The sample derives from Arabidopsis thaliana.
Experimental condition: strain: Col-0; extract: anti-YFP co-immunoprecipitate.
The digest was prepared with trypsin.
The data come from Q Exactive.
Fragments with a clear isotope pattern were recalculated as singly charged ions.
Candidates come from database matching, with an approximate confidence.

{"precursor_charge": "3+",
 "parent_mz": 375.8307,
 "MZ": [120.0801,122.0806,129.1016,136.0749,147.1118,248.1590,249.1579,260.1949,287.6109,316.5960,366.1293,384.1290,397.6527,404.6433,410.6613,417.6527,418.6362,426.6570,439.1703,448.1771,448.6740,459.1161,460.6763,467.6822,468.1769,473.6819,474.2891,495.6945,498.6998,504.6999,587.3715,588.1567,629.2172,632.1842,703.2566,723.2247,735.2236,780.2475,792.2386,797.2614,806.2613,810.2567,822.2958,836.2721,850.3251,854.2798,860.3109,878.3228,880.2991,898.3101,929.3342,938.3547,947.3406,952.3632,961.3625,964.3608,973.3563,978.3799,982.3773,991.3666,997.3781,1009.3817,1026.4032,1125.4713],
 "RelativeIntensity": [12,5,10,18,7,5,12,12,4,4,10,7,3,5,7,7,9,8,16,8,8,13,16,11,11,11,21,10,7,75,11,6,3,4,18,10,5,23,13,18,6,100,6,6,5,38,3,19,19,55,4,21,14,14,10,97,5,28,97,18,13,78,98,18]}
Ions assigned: no ion series assigned
Interpretation: none found